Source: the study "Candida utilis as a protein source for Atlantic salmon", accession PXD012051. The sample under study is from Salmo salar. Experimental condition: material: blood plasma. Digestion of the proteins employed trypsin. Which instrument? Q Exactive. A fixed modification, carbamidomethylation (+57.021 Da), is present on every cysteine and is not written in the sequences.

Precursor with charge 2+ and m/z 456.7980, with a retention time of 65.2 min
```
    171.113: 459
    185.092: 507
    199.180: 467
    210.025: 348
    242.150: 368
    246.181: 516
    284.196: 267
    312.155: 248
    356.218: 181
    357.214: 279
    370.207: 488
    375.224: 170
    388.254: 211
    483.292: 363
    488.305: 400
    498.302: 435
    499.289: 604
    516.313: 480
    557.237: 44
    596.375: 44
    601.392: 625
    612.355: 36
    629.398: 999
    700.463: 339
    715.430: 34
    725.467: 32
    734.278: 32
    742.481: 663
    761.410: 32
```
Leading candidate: GLLLQQIK
Confidence: secure, 99%
Modifications: none
Molecular formula: C42H77N11O11
Calculated monoisotopic mass: 911.5804 Da
Precursor error: +1.1 ppm
Share of listed intensity explained: 51%
Species: Salmo salar
Stretches of unproven order: G1-L2, Q6-K8
Identified fragments:
```
    171.113: 459 = b2
    185.092: 507 = ?
    199.180: 467 = ?
    210.025: 348 = ?
    242.150: 368 = ?
    246.181: 516 = ?
    284.196: 267 = b3
    312.155: 248 = ?
    356.218: 181 = ?
    357.214: 279 = ?
    370.207: 488 = int. LQQ
    375.224: 170 = ?
    388.254: 211 = y3
    483.292: 363 = int. LLQQ
    488.305: 400 = ?
    498.302: 435 = y4-H2O
    499.289: 604 = y4-NH3
    516.313: 480 = y4
    557.237: 44 = ?
    596.375: 44 = ?
    601.392: 625 = ?
    612.355: 36 = ?
    629.398: 999 = y5
    700.463: 339 = ?
    715.430: 34 = ?
    725.467: 32 = ?
    734.278: 32 = ?
    742.481: 663 = y6
    761.410: 32 = ?
```